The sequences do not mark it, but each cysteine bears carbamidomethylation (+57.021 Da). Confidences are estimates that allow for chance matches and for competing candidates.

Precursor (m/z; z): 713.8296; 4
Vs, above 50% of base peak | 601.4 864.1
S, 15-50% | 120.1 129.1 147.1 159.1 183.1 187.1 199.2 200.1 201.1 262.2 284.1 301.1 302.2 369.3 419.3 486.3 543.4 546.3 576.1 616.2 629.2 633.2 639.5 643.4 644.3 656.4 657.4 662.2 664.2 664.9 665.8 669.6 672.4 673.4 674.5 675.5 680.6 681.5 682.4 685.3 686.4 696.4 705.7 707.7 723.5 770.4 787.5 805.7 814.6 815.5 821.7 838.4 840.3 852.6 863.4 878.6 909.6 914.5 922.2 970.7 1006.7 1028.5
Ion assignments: 601.4 y6-H3PO4 or y16+++; 129.1 y1-H2O; 419.3 y4; 664.9 y12++; 696.4 b12-H2O++; 183.1 a2; 909.6 y17-H3PO4++ or a8; 672.4 y7-H3PO4 or y18+++; 705.7 b12++; 1006.7 b17++; 838.4 b7; 787.5 y15-H3PO4++; 543.4 y10++; 639.5 y17+++; 546.3 b5; 147.1 y1; 770.4 y7
Suggested sequence: LPVHVYEVDEEVDKDEDAAS(ph)LGSQK (0.75); LPVHVYEVDEEVDKDEDAASLGS(ph)QK (0.25)
From protein: Dedicator of cytokinesis protein 9 (DOCK9, Q9BZ29) | Residues: 148-172 | Taxon: Homo sapiens | Observed mass: 2851.289 Da

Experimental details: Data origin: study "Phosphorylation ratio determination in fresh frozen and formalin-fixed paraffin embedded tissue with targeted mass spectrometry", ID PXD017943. Sampled organism(s): Homo sapiens. The sample: material: fresh frozen brain tissue; clinical group: normal brain. Tandem mass spectra were obtained on Orbitrap Fusion Lumos. Fragment m/z values are accurate only to about 0.5.